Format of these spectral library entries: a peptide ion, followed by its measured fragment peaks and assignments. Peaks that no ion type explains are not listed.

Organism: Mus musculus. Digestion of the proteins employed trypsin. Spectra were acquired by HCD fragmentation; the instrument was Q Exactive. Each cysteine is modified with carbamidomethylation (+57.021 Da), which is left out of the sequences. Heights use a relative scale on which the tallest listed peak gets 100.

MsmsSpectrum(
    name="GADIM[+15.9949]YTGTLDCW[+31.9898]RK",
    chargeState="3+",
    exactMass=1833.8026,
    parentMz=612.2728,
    msms=[(129.065, 43, "b2"), (129.102, 41, "y1-H2O"), (130.086, 17, "y1-NH3"), (136.075, 100, "imm(Y)"), (147.112, 24, "y1"), (244.091, 59, "b3"), (303.213, 61, "y2"), (376.154, 18, "int. DIM[+15.9949]"), (525.244, 13, "y8-H2O 2+"), (575.768, 15, "y9-H2O 2+"), (584.774, 32, "y9 2+"), (666.304, 27, "y10 2+"), (666.807, 27, "y10 2+ 13C"), (681.311, 31, "y4"), (707.822, 15, "y11-CH4SO 2+"), (708.323, 20, "y11-CH4SO 2+ 13C"), (739.824, 24, "y11 2+"), (796.338, 31, "y5"), (909.422, 26, "y6"), (1010.462, 13, "y7"), (1067.489, 47, "y8"), (1168.537, 46, "y9"), (1331.597, 15, "y10")]
)
Posterior probability: 90%